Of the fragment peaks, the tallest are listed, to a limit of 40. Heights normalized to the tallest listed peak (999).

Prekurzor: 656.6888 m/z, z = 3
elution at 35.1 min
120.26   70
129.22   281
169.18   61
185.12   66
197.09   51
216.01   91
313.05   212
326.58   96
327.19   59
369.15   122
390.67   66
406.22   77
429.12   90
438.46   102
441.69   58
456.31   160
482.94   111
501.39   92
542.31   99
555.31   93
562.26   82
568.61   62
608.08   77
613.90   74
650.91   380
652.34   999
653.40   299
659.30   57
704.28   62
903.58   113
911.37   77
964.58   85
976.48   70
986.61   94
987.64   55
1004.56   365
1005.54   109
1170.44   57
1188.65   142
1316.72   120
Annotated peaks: {"y3++": 185.12, "y6++": 327.19, "y3": 369.15, "y7++": 390.67, "b4": 406.22, "y4": 456.31, "y9++": 482.94, "b10-H2O++": 542.31, "y5": 555.31, "b5": 562.26, "precursor-H2O+++": 650.91, "y6": 652.34, "y6 isotope": 653.40, "b6": 659.30, "y13++": 704.28, "b8": 903.58, "y17++": 911.37, "y9": 964.58, "b9-H2O": 986.61, "b9-H2O isotope": 987.64, "b9": 1004.56, "b9 isotope": 1005.54, "b11": 1188.65, "b12": 1316.72}
Proposed peptide: FGSNRPPFTPSKPVSPPR - secure, 99%
Theoretical neutral mass: 1967.0377 Da | Mass error: +3.5 ppm | Matched intensity: 72% | Bond coverage: 11 of 17 | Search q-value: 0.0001 | Measured neutral mass: 1967.045 Da | Order not shown by the fragments: G2-N4, P7-F8, P10-S11, P16-R18

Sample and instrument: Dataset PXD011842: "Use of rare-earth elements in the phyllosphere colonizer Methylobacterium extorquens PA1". In terms of species, the sample is from Methylorubrum extorquens PA1. Protein digestion was performed with trypsin. Instrument and fragmentation method: Orbitrap Fusion, HCD. Expect fragment mass errors of up to 0.5 m/z.